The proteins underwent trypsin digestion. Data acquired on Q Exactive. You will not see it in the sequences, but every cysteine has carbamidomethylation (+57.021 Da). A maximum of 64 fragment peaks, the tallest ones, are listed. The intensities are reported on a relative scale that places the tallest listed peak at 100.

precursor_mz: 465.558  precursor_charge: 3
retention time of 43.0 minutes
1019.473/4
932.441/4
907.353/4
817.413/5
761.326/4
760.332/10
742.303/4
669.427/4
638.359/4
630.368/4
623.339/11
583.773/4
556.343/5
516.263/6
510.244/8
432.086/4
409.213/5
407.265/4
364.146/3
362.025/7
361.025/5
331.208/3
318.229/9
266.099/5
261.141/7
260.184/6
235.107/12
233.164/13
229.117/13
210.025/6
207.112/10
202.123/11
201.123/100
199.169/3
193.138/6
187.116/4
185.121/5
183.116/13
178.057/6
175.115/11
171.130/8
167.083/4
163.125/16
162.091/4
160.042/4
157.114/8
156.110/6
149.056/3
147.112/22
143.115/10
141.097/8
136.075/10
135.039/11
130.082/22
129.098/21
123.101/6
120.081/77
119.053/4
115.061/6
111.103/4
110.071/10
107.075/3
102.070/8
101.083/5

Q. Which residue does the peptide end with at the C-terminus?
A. K (lysine).

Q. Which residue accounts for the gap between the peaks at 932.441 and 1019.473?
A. The difference is 87.032, which corresponds to serine (S), residue mass 87.032.

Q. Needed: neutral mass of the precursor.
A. Neutral mass: 1393.652 Da; formula: (m/z − 1.00728) × 3.

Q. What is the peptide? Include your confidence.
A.
1. DLFSDGHSEFLK (99%)

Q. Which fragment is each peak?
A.
* 201.123 = a(2)
* 120.081 = Imm-F
* 147.112 = y(1)
* 229.117 = b(2)
* 235.107 = internal FS
* 623.339 = y(5)
* 110.071 = Imm-H
* 207.112 = internal FS-CO
* 510.244 = y(9)^2
* 817.413 = y(7)
* 409.213 = y(7)^2
* 1019.473 = y(9)
* 407.265 = y(3)
* 583.773 = y(10)^2
* 932.441 = y(8)
* 364.146 = internal SEF